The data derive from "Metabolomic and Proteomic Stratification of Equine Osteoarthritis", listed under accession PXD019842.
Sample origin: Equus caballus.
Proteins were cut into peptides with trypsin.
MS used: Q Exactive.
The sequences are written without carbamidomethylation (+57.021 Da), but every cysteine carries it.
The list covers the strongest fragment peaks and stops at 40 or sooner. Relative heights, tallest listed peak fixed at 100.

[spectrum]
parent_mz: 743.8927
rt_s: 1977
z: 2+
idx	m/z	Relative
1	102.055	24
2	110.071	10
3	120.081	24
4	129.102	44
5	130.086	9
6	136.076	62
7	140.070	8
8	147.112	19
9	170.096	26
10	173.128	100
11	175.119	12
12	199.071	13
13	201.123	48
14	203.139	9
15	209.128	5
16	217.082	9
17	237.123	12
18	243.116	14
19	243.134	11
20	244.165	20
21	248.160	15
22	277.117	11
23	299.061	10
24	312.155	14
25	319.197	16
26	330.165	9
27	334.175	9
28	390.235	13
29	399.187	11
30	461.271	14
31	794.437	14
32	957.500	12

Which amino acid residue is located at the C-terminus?
Lysine (K)

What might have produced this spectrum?
* SLESLYSFVAAATK (99%)

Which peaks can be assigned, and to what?
y1+: 147.112
y2+: 248.160
y3+: 319.197
y4+: 390.235
y5+: 461.271
y8+: 794.437
y9+: 957.500
b2+: 201.123
b3+: 330.165
y1-H2O+: 129.102
y1-NH3+: 130.086
b3-H2O+: 312.155
b4-H2O+: 399.187
a2+: 173.128
int(ES-H2O): 199.071
int(ES): 217.082
int(LE): 243.134
int(SFV): 334.175
E immonium: 102.055
F immonium: 120.081
Y immonium: 136.076

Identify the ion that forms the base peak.
The peak at m/z 173.128 is a2+: the first 2 residues (SL), charge 1+, minus CO.

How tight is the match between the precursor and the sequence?
Calculation gives m/z 743.8930, hence an error of -0.4 ppm.

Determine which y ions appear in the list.
y1, y2, y3, y4, y5, y8 and y9.